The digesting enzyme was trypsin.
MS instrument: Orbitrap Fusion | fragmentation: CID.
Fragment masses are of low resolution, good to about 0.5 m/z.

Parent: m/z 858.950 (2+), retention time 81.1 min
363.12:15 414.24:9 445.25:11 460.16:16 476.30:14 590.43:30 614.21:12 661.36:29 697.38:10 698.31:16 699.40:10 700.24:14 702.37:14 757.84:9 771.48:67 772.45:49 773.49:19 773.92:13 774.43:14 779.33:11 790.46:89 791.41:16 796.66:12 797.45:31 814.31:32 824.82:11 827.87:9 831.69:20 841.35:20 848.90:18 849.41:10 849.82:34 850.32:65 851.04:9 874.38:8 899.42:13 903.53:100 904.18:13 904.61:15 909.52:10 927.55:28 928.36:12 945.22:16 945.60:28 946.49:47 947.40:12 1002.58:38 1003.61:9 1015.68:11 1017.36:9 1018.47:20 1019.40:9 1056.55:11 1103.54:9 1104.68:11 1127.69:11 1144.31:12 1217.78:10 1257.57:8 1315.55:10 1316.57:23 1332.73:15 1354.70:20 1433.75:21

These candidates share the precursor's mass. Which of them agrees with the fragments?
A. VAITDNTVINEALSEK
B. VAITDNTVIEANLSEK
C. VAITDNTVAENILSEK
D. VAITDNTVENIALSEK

B = VAITDNTVIEANLSEK. Matched b and y fragment ions: 14 for A, 18 for B, 12 for C and 13 for D.

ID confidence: confident
Peak assignments: 363.12 y(3)+ | 476.30 y(4)+ | 590.43 y(5)+ | 614.21 b(6)+ | 661.36 y(6)+ | 697.38 b(7)-H2O+ | 698.31 b(7)-NH3+ | 773.92 y(14)++ | 790.46 y(7)+ | 791.41 y(7)+ isotope | 797.45 b(8)-NH3+ | 814.31 b(8)+ | 850.32 parent-H2O++ | 903.53 y(8)+ | 909.52 b(9)-H2O+ | 927.55 b(9)+ | 928.36 b(9)+ isotope | 1002.58 y(9)+ | 1003.61 y(9)+ isotope | 1056.55 b(10)+ | 1103.54 y(10)+ | 1127.69 b(11)+ | 1217.78 y(11)+ | 1332.73 y(12)+ | 1354.70 b(13)+ | 1433.75 y(13)+